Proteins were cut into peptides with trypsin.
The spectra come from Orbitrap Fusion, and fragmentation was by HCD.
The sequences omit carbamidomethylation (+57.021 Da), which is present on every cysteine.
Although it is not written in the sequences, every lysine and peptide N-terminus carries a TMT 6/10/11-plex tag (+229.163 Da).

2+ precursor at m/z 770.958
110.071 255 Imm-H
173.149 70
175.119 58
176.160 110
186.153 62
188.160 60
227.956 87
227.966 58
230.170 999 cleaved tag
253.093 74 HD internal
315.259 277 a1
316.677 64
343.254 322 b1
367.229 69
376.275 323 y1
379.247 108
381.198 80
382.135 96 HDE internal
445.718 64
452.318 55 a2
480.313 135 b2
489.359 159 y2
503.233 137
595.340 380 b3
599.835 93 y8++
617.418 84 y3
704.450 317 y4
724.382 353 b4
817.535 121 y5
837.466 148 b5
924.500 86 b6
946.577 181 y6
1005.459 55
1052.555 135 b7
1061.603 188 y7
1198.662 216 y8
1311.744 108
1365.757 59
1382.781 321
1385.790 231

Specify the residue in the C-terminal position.
Lysine, symbol K.

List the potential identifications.
LHDEISQLK
P(correct): 99%
Other possibilities: none

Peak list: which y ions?
y1, y2, y3, y4, y5, y6, y7 and y8.

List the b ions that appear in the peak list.
b1, b2, b3, b4, b5, b6 and b7.

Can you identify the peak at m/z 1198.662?
Peak at m/z 1198.662, assigned y8: the last 8 residues (HDEISQLK), charge 1+.

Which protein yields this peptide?
Restin homolog (CLIP-190, Q9VJE5), residues 859 to 867.